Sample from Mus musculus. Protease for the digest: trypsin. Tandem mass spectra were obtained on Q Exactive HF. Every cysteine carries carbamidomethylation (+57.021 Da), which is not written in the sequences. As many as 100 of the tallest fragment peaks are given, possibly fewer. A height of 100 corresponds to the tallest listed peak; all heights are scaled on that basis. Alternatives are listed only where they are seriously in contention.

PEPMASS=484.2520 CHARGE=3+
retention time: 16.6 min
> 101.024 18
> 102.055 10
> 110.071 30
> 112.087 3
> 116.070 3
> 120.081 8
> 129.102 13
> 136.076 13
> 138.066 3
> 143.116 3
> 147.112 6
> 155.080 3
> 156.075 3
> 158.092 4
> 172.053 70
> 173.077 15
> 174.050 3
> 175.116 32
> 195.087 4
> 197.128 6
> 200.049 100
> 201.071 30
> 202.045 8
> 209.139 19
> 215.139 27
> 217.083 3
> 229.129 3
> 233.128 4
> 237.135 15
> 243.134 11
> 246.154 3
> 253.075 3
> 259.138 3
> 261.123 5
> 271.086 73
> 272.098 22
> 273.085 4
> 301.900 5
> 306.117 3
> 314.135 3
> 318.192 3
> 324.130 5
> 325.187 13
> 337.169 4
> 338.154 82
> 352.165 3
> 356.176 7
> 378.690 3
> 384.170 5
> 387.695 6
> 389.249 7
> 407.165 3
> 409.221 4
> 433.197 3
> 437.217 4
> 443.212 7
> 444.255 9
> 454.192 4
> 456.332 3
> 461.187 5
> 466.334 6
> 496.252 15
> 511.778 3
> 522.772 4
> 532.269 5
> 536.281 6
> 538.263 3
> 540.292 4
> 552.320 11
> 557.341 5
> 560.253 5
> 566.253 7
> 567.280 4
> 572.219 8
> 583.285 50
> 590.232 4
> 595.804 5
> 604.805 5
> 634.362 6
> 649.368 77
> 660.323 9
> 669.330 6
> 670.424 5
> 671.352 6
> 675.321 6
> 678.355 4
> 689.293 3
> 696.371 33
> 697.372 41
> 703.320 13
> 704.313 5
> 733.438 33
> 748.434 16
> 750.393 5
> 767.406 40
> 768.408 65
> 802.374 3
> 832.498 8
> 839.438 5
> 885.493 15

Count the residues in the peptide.
12 residues in total.

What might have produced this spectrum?
LEEGHHVPYITR, probability 99%

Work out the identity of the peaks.
175.116 = y1; 389.249 = y3; 552.320 = y4; 649.368 = y5; 325.187 = y5++; 748.434 = y6; 885.493 = y7; 511.778 = y8++; 540.292 = y9++; 604.805 = y10++; 669.330 = y11++; 243.134 = b2; 566.253 = b5; 703.320 = b6; 352.165 = b6++; 802.374 = b7; 158.092 = y1-NH3; 259.138 = y2-NH3; 595.804 = y10-H2O++; 660.323 = y11-H2O++; 215.139 = a2; 538.263 = a5; 675.321 = a6; 306.117 = EGH-H2O internal; 324.130 = EGH internal; 461.187 = EGHH internal; 102.055 = immonium E; 110.071 = immonium H; 112.087 = immonium R-NH3; 136.076 = immonium Y

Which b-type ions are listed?
b2, b5, b6 and b7.

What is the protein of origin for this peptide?
Mucin-2 (Muc2, Q80Z19), residues 939 to 950.

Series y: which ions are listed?
y1, y3, y4, y5, y6, y7, y8, y9, y10 and y11.

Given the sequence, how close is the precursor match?
m/z calculated: 484.2528. Resulting error: -1.6 ppm.